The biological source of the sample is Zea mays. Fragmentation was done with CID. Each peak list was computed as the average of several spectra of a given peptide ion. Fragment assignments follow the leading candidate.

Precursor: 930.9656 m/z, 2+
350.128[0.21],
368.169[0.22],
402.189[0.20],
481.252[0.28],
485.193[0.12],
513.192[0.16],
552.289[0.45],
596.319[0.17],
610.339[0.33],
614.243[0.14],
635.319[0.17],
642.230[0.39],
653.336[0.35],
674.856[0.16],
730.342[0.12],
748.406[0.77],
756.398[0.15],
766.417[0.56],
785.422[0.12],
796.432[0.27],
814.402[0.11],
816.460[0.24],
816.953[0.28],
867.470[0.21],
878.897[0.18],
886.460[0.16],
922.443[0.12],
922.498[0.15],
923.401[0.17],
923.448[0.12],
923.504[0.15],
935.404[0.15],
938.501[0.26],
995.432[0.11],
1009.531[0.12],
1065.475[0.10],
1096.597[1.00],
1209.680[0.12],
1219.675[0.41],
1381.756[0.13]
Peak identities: 596.32 [y5]; 796.43 [y7 +SI]; 867.47 [y8 +A]; 938.50 [y9 +A]; 1009.53 [y10 +A]; 1219.68 [y12 +PL]; 610.34 [y12^2]; 674.86 [y13^2 +E]; 756.40 [y14^2 +Y]; 350.13 [b3 +SFD]; 513.19 [b4 +Y]; 642.23 [b5 +E]; 923.40 [b8 +PLA]; 1065.48 [b10 +AA]; 485.19 [a4]; 614.24 [a5]; 922.44 [precursor-17^2]
Proposed sequence: SFDYEPLAAASIGQVHR
Chance of being right: 99%
Molecular formula: C83H125N23O26; Order taken from the database: S1-D3, P6-L7, S11-I12, G13-R17